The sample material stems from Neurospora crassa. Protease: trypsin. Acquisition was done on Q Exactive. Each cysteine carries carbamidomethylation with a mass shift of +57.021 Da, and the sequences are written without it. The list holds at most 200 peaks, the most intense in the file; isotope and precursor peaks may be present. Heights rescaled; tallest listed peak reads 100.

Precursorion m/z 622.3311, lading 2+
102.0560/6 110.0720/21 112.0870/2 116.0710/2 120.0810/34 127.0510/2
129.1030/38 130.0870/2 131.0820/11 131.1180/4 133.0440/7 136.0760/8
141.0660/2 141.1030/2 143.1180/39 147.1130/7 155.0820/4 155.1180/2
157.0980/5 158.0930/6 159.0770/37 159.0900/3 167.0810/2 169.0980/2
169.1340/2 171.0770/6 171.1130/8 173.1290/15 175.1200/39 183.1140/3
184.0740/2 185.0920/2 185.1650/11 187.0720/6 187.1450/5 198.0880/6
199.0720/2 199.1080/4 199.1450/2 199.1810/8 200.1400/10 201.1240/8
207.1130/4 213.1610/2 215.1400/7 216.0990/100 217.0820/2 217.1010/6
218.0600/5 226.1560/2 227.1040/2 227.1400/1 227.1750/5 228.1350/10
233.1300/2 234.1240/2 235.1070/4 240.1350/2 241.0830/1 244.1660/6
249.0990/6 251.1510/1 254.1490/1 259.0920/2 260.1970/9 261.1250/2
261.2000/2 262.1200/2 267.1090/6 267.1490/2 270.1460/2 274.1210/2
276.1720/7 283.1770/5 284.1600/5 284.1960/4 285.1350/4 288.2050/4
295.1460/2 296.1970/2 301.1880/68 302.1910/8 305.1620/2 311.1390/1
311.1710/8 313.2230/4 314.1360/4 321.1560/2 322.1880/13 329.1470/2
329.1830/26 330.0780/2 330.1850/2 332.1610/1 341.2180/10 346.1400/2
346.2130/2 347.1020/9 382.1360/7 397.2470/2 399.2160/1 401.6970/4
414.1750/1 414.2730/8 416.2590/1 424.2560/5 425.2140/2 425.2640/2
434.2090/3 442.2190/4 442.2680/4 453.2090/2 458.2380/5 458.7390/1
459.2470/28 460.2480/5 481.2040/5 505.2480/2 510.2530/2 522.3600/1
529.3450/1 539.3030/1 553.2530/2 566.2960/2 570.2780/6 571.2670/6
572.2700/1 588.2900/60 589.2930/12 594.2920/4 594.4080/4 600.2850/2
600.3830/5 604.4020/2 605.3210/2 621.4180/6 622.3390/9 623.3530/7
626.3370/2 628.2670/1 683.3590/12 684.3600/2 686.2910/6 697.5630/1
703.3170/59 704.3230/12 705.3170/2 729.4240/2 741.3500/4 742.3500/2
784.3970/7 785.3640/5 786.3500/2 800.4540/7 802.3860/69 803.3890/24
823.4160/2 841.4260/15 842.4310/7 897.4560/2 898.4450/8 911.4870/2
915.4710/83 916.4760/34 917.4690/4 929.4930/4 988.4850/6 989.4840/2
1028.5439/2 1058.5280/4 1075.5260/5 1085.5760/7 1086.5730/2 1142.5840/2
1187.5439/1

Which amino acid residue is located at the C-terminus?
It is arginine (R).

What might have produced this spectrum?
TGGILVDEHFR (confidence 90%)

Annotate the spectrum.
216.10  b3
915.47  y7
802.39  y6
301.19  a4
588.29  y4
703.32  y5
143.12  GI-CO internal
175.12  y1
159.08  b2
120.08  imm F
916.48  y7 isotope
459.25  y3
329.18  b4
803.39  y6 isotope
110.07  imm H
322.19  y2
704.32  y5 isotope
589.29  y4 isotope
131.08  a2
185.17  LV-CO internal
228.14  GGI internal
341.22  GGIL internal
898.45  y7-NH3
302.19  a4 isotope
311.17  b4-H2O
414.27  a5
199.18  IL-CO internal
171.11  GI internal
1085.58  y9
382.14  DEH internal
267.11  EH internal
217.10  b3 isotope
570.28  y4-H2O
198.09  b3-H2O
571.27  y4-NH3
249.10  EH-H2O internal
686.29  y5-NH3
158.09  y1-NH3
102.06  imm E
424.26  b5-H2O
785.36  y6-NH3
458.24  y7++
481.20  VDEH internal
227.18  IL internal
460.25  y3 isotope
285.14  HF internal
442.27  b5
401.70  y6++
284.20  GIL internal
442.22  y3-NH3
305.16  y2-NH3
141.07  b2-H2O
897.46  y7-H2O
112.09  imm R-NH3
213.16  LV internal
1086.57  y9 isotope
330.19  b4 isotope
458.74  y7++ isotope
414.18  EHF internal
572.27  y4-NH3 isotope